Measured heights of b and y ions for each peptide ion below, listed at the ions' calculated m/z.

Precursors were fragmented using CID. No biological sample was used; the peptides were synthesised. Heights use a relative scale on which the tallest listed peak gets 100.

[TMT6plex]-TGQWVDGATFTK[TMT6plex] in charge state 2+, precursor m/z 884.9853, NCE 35
331.218, 3 b1+
376.276, 9 y1+
388.239, 2 b2+
477.323, 8 y2+
516.298, 13 b3+
624.392, 10 y3+
702.377, 17 b4+
725.440, 10 y4+
796.477, 5 y5+
801.446, 16 b5+
853.498, 100 y6+
916.473, 85 b6+
968.525, 23 y7+
973.494, 4 b7+
1044.531, 9 b8+
1067.593, 14 y8+
1145.579, 5 b9+
1253.673, 11 y9+
1292.647, 4 b10+
1381.731, 1 y10+
1393.695, 7 b11+
1438.753, 7 y11+

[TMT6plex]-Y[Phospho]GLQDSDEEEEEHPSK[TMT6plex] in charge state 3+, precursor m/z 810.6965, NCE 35
280.684, 1 y3++
349.213, 5 y4++
376.276, 14 y1+
413.735, 2 y5++
463.308, 11 y2+
473.200, 5 b1+
478.256, 3 y6++
530.221, 2 b2+
542.777, 7 y7++
560.361, 100 y3+
607.299, 4 y8++
643.305, 6 b3+
671.820, 13 y9++
697.419, 7 y4+
729.333, 5 y10++
771.364, 23 b4+
772.849, 31 y11++
826.462, 4 y5+
830.363, 2 y12++
886.391, 32 b5+
894.392, 1 y13++
935.865, 50 b13++
955.505, 5 y6+
973.423, 4 b6+
979.445, 4 y15++
984.391, 2 b14++
1027.907, 2 b15++
1084.547, 4 y7+
1088.450, 20 b7+
1217.492, 7 b8+
1346.535, 6 b9+
1475.578, 5 b10+
1604.620, 5 b11+
1733.663, 13 b12+

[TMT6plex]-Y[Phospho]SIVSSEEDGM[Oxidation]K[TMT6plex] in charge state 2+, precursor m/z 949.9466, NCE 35
376.276, 9 y1+
473.200, 9 b1+
560.232, 6 b2+
580.333, 58 y3+
673.316, 19 b3+
695.360, 10 y4+
772.384, 37 b4+
824.402, 9 y5+
859.416, 9 b5+
1040.477, 9 y7+
1075.491, 7 b7+
1127.509, 23 y8+
1204.534, 14 b8+
1226.577, 12 y9+
1319.561, 100 b9+
1339.661, 3 y10+
1376.582, 3 b10+
1426.693, 5 y11+
1523.617, 5 b11+

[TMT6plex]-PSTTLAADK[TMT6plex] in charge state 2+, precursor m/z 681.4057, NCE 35
376.276, 97 y1+
414.255, 10 b2+
474.782, 3 y7++
491.303, 14 y2+
515.303, 12 b3+
518.298, 1 y8++
562.340, 24 y3+
616.350, 22 b4+
633.377, 37 y4+
729.434, 27 b5+
746.461, 18 y5+
800.472, 28 b6+
847.509, 21 y6+
871.509, 17 b7+
948.556, 11 y7+
986.536, 100 b8+
1035.588, 7 y8+

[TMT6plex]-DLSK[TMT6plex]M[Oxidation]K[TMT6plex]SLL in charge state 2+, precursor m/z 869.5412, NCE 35
345.197, 20 b1+
458.281, 4 b2+
545.313, 2 b3+
640.904, 17 y7++
689.476, 9 y4+
697.446, 100 y8++
703.936, 13 b6++
747.452, 20 b7++
803.994, 70 b8++
902.571, 11 b4+
1049.607, 2 b5+
1193.769, 4 y6+
1280.801, 4 y7+
1393.885, 9 y8+

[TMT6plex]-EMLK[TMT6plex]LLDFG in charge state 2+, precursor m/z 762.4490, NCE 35
359.213, 10 b1+
480.801, 31 b4++
490.253, 9 b2+
537.343, 19 b5++
593.885, 22 b6++
603.337, 20 b3+
651.399, 100 b7++
724.933, 15 b8++
921.561, 7 y6+
960.595, 3 b4+
1034.645, 5 y7+
1073.679, 3 b5+
1165.685, 7 y8+

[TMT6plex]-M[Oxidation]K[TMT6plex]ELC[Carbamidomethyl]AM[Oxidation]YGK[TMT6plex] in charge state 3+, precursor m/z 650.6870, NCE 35
298.684, 1 y3++
367.735, 6 b2++
372.202, 6 y4++
376.276, 19 y1+
377.206, 9 b1+
432.257, 37 b3++
433.297, 91 y2+
487.735, 10 y6++
488.799, 46 b4++
544.278, 3 y7++
568.814, 64 b5++
596.361, 100 y3+
604.333, 40 b6++
677.850, 73 b7++
734.464, 3 b2+
743.396, 26 y4+
759.382, 55 b8++
787.893, 29 b9++
814.433, 28 y5+
863.506, 5 b3+
974.464, 18 y6+
976.590, 10 b4+
1087.548, 10 y7+
1136.621, 3 b5+
1207.658, 3 b6+
1216.590, 1 y8+

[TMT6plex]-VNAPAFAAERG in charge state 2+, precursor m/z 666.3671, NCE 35
232.140, 9 y2+
325.666, 2 y6++
329.239, 26 b1+
361.183, 1 y3+
432.220, 3 y4+
443.282, 39 b2+
503.257, 7 y5+
514.319, 43 b3+
611.371, 5 b4+
628.851, 47 b10++
650.326, 6 y6+
682.409, 43 b5+
721.363, 4 y7+
818.416, 83 y8+
829.477, 34 b6+
889.453, 32 y9+
900.514, 36 b7+
971.551, 23 b8+
1003.496, 100 y10+
1100.594, 27 b9+

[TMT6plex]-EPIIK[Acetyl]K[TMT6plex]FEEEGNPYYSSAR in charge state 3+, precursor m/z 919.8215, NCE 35
359.213, 15 b1+
420.220, 3 y4+
456.266, 2 b2+
569.350, 4 b3+
583.283, 3 y5+
605.402, 11 b6++
678.936, 7 b7++
682.434, 5 b4+
743.458, 20 b8++
746.347, 2 y6+
774.834, 1 y13++
807.979, 11 b9++
843.400, 20 y7+
852.539, 6 b5+
872.500, 20 b10++
901.011, 2 b11++
953.463, 9 y14++
958.032, 29 b12++
1006.559, 4 b13++
1014.464, 17 y9+
1038.515, 7 y15++
1088.091, 5 b14++
1095.057, 5 y16++
1143.506, 12 y10+
1151.599, 3 y17++
1169.622, 6 b15++
1200.126, 100 y18++
1213.138, 1 b16++
1256.654, 5 b17++
1272.549, 10 y11+
1292.173, 9 b18++
1401.592, 5 y12+
1548.660, 5 y13+
1905.918, 1 y14+

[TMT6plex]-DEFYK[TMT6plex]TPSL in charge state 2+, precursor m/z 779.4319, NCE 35
316.187, 6 y3+
345.197, 25 b1+
417.234, 3 y4+
474.240, 28 b2+
571.318, 54 b5++
621.308, 100 b3+
670.369, 7 b7++
713.885, 53 b8++
784.371, 12 b4+
937.556, 19 y6+
1084.624, 28 y7+
1141.629, 9 b5+
1213.667, 18 y8+
1242.677, 11 b6+

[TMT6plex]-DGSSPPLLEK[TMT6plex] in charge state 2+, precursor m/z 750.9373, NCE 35
345.197, 20 b1+
376.276, 27 y1+
402.219, 7 b2+
463.300, 15 y6++
489.251, 30 b3+
505.318, 23 y2+
506.816, 4 y7++
550.332, 2 y8++
576.283, 69 b4+
618.402, 17 y3+
673.335, 7 b5+
731.486, 4 y4+
770.388, 2 b6+
828.539, 24 y5+
883.472, 15 b7+
925.592, 100 y6+
996.556, 16 b8+
1012.624, 19 y7+
1099.656, 6 y8+
1125.599, 26 b9+
1156.677, 21 y9+

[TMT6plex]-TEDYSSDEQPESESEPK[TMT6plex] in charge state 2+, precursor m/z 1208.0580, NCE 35
376.276, 8 y1+
460.260, 7 b2+
473.328, 100 y2+
575.287, 57 b3+
602.371, 6 y3+
689.403, 30 y4+
738.351, 11 b4+
818.446, 7 y5+
825.383, 7 b5+
905.478, 25 y6+
912.415, 9 b6+
920.918, 1 y14++
978.431, 4 y15++
1027.442, 99 b7+
1034.520, 2 y7+
1042.953, 1 y16++
1131.573, 97 y8+
1156.484, 37 b8+
1259.632, 13 y9+
1284.543, 73 b9+
1381.596, 1 b10+
1388.674, 47 y10+
1503.701, 10 y11+
1510.638, 18 b11+
1590.733, 7 y12+
1597.670, 3 b12+
1677.765, 7 y13+
1726.713, 14 b13+
1813.745, 5 b14+
1840.829, 35 y14+
1942.787, 34 b15+
1955.856, 4 y15+

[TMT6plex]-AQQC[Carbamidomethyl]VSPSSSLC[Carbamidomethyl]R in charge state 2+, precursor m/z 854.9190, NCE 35
301.207, 21 b1+
335.150, 4 y2+
429.266, 34 b2+
447.211, 1 y8++
448.234, 5 y3+
535.266, 10 y4+
557.324, 32 b3+
622.298, 10 y5+
709.330, 6 y6+
717.355, 57 b4+
806.383, 86 y7+
816.424, 80 b5+
893.415, 89 y8+
903.456, 100 b6+
992.483, 31 y9+
1000.508, 1 b7+
1087.540, 16 b8+
1152.514, 47 y10+
1174.572, 13 b9+
1261.604, 12 b10+
1280.572, 31 y11+
1374.688, 17 b11+
1408.631, 36 y12+
1534.719, 21 b12+